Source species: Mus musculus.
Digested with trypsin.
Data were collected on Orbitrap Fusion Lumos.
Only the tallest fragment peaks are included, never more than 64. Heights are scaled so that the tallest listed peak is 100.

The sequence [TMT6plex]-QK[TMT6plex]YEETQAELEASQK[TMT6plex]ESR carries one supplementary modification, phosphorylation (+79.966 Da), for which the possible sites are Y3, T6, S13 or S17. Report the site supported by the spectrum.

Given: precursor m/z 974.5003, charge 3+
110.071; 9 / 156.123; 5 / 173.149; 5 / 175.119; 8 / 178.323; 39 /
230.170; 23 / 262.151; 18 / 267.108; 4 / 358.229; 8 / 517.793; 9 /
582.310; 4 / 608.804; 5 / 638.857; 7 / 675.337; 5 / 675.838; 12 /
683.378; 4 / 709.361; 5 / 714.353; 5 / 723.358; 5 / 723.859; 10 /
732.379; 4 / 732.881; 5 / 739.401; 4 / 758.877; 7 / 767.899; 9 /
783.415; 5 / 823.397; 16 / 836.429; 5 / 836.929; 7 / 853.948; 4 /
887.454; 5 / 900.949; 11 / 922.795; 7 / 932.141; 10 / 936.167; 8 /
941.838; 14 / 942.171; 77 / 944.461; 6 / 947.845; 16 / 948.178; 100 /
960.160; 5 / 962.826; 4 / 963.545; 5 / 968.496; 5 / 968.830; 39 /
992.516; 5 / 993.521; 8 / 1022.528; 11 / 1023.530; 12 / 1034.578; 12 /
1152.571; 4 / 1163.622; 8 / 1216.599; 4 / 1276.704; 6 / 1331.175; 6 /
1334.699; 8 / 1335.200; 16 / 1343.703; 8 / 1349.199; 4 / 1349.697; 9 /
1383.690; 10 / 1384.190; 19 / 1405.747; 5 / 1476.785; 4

b5²⁺ at 608.804 and b5 at 1216.599: consistent with Y3, not with T6. With the modification on Y3 there is a fit to y7²⁺ at 517.793, b9²⁺ at 823.397 and y7 at 1034.578; with it on S13 there is not. There is a fit between y2 at 262.151, b9²⁺ at 823.397 and y7 at 1034.578 and Y3, and none between y2 at 262.151, b9²⁺ at 823.397 and y7 at 1034.578 and S17. Y3 is the modified position, so the peptide reads [TMT6plex]-QK[TMT6plex]Y[Phospho]EETQAELEASQK[TMT6plex]ESR.

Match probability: 0.99
Annotation: 968.830 = parent-NH3³⁺, 230.170 = intact tag, 262.151 = y2, 823.397 = b9²⁺, 941.838 = parent-H3PO4³⁺, 1034.578 = y7, 517.793 = y7²⁺, 175.119 = y1, 1163.622 = y8, 358.229 = b1, 638.857 = y9²⁺, 758.877 = b8²⁺, 944.461 = b11²⁺, 1276.704 = y9, 714.353 = b7-H2O²⁺, 723.358 = b7²⁺, 968.496 = parent-H2O³⁺, 1405.747 = y10, 963.545 = y6, 608.804 = b5²⁺, 1476.785 = y11, 1216.599 = b5, 582.310 = y8²⁺